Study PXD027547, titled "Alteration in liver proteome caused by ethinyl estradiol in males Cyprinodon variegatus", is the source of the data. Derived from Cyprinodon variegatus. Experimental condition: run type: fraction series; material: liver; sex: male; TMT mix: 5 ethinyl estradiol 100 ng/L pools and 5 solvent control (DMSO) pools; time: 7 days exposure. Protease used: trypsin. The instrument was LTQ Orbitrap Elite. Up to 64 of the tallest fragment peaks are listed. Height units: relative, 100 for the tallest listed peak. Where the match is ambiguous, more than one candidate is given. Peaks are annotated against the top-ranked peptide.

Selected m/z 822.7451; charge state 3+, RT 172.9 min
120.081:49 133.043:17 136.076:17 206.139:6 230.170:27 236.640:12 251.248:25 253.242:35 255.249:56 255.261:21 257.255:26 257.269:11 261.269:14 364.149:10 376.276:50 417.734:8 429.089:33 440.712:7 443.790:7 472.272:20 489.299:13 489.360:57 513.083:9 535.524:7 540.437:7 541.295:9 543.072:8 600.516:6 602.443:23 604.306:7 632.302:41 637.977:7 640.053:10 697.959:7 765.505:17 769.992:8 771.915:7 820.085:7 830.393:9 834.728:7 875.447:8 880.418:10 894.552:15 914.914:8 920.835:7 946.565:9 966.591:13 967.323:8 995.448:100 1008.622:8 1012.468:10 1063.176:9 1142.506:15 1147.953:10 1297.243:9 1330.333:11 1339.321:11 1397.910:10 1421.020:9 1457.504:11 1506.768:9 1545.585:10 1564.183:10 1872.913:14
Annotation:
b6	995.448
y2	489.360
y1	376.276
immonium F	120.081
b3	632.302
whole tag	230.170
y3	602.443
b2	472.272
immonium Y	136.076
immonium C(cam)	133.043
y4	765.505
b7	1142.506
y5	894.552
int. FTD	364.149
b5	880.418
a3	604.306
Proposed peptides:
- [+229.1629]-QNC[+57.0215]FTDFQC[+57.0215]AAEYLIK[+229.1629] (near certain)
Modifications: a TMT 6/10/11-plex tag on the N-terminus, carbamidomethylation on C3, carbamidomethylation on C9 and a TMT 6/10/11-plex tag on K16
Precursor neutral mass: 2465.213 Da